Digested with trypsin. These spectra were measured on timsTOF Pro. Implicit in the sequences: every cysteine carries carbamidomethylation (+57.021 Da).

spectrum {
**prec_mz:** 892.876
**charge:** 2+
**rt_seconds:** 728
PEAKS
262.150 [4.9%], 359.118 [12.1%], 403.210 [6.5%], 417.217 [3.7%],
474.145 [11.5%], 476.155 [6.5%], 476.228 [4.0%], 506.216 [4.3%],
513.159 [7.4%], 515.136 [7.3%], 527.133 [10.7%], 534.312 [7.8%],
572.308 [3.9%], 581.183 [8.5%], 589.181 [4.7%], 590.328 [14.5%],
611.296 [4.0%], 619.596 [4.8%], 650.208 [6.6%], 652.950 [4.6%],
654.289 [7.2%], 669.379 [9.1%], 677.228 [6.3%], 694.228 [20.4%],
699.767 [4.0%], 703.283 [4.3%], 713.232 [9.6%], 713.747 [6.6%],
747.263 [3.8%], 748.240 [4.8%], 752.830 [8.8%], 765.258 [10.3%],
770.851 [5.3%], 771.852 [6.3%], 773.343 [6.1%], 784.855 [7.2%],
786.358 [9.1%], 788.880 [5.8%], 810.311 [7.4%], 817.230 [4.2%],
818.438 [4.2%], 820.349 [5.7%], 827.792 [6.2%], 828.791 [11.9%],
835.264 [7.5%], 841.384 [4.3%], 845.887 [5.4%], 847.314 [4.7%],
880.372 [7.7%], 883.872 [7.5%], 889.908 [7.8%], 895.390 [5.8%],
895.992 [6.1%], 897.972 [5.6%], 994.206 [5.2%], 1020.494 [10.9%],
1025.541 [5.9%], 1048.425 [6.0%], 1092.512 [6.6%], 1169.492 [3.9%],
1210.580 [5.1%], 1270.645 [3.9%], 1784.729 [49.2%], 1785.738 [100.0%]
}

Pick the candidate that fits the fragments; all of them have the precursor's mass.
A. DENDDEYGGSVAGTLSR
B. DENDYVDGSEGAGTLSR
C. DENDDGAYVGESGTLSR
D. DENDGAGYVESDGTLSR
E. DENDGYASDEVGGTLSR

E (DENDGYASDEVGGTLSR). Matched b and y ions: 5 for A, 4 for B, 5 for C, 4 for D and 9 for E.

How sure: 99%
Annotated peaks:
mz,ion
262.150,y2
359.118,b3
474.145,b4
513.159,b5-H2O
572.308,y6-H2O
590.328,y6
694.228,b6
747.263,b7-H2O
748.240,b7-NH3
765.258,b7
770.851,y15^2+
818.438,y8
835.264,b8-NH3
883.872,prec-H2O^2+
1020.494,y10